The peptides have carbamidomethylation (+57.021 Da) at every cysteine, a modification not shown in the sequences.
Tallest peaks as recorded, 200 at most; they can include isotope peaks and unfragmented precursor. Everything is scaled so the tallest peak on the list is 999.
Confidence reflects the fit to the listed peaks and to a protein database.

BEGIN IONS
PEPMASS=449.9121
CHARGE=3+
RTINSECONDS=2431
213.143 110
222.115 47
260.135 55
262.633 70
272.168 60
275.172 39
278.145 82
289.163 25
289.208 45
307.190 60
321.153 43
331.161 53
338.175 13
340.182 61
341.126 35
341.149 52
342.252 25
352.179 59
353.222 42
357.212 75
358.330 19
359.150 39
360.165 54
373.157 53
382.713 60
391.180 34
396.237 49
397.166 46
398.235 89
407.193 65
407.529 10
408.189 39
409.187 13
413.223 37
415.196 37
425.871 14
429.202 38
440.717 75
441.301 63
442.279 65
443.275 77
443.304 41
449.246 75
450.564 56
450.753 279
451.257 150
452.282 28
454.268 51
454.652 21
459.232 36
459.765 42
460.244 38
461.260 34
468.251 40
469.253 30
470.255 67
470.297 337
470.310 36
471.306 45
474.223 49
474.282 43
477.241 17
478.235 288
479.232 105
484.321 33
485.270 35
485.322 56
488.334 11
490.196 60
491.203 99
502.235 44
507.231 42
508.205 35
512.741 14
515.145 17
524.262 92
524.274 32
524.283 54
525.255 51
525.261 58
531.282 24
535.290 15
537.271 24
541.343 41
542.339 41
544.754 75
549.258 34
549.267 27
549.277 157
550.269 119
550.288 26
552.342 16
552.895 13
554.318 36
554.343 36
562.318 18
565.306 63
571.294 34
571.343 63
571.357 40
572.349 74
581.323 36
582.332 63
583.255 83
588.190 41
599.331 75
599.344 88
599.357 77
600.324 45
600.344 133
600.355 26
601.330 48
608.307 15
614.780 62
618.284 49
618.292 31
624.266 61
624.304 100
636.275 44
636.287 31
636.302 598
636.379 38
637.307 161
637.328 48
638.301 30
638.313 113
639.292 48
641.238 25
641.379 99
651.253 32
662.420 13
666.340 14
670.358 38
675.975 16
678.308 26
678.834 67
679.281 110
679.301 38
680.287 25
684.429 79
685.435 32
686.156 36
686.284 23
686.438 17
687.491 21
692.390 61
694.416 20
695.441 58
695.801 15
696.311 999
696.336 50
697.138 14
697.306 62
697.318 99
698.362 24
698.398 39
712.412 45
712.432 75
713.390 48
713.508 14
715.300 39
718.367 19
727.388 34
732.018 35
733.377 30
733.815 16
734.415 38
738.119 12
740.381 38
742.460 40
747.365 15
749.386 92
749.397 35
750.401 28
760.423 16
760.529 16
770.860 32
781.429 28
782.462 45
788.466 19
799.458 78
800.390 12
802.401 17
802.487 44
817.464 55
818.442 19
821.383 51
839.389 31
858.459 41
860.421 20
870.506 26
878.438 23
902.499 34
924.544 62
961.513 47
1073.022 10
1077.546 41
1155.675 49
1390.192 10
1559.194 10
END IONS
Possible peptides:
  KLDIELSAAEMK - 99%
Elemental formula: C58H102N14O20S
Calculated monoisotopic mass: 1346.7116 Da
Mass error: +2.2 ppm
Bonds covered: 7 of 11
Observed mass: 1346.714 Da
Ion assignments:
340.18,b3-NH3
357.21,b3
407.19,y3
452.28,b4-H2O
470.30,b4
478.24,y4
549.28,y5
571.34,a5
581.32,b5-H2O
599.34,b5
618.28,y6-H2O
636.30,y6
637.31,y6 M+1
638.31,y6 M+2
684.43,a6
685.44,a6 M+1
686.44,a6 M+2
694.42,b6-H2O
712.43,b6
749.39,y7
799.46,b7
860.42,y8-H2O
870.51,b8
878.44,y8

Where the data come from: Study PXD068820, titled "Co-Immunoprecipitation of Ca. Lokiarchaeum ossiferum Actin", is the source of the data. Species: Candidatus Lokiarchaeum ossiferum. Conditions of this sample: material: formaldehyde-crosslinked cell lysate; treatment: IgG beads (control); extract: immunoprecipitation, on-bead digest. For digestion, trypsin was used. For these measurements the instrument was timsTOF HT.